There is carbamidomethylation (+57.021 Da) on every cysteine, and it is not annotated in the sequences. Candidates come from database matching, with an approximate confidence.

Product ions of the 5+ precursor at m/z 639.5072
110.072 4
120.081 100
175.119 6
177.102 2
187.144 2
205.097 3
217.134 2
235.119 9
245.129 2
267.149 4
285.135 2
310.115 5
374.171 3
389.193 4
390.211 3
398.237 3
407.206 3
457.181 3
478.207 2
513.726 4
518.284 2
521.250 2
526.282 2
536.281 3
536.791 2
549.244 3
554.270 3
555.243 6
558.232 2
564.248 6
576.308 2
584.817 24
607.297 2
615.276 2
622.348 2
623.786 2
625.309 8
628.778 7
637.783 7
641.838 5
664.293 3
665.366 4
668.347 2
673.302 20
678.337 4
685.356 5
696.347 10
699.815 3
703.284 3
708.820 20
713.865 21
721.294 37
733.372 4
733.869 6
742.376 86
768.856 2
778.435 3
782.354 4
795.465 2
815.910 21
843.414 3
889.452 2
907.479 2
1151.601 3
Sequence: YTFHGDPHATFAAFFGGSNPFEIFFGRR
Probability correct: 99%
Elemental formula: C153H201N39O38 | Theoretical neutral mass: 3192.4995 Da | Mass error: +0.0 ppm | Cleavages seen: 16 of 27 | From protein: DnaJ homolog subfamily B member 4 (DNAJB4, Q9UDY4) | Protein positions: 88-115 | Taxon: Homo sapiens
Fragment matches: immonium H (110.07) | immonium F (120.08) | y1 (175.12) | int. FG-CO (177.10) | int. FG (205.10) | int. PF-CO (217.13) | int. PH (235.12) | int. PF (245.13) | int. FH (285.14) | int. HGD (310.12) | int. PFE (374.17) | y9(3+) (390.21) | y6(2+) (398.24) | int. PHAT (407.21) | int. FHGD (457.18) | b8(2+) (478.21) | b9(2+) (513.73) | y4-NH3 (518.28) | a4 (521.25) | b4 (549.24) | int. PHATF (554.27) | b10-H2O(2+) (555.24) | b10(2+) (564.25) | y9-NH3(2+) (576.31) | y9(2+) (584.82) | int. PHATFA (625.31) | b11-H2O(2+) (628.78) | b11(2+) (637.78) | y10(2+) (641.84) | b12-H2O(2+) (664.29) | b12(2+) (673.30) | y11(2+) (685.36) | b13-H2O(2+) (699.82) | b6-H2O (703.28) | b13(2+) (708.82) | y12(2+) (713.87) | b6 (721.29) | y13-H2O(2+) (733.37) | y13-NH3(2+) (733.87) | y13(2+) (742.38) | y6-NH3 (778.44) | b14(2+) (782.35) | y6 (795.47) | y14(2+) (815.91) | y15(2+) (889.45) | y7-NH3 (907.48) | y9-NH3 (1151.60)

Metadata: Sample organism: Homo sapiens. Proteins were subjected to digestion with trypsin. Fragment ions were generated by HCD.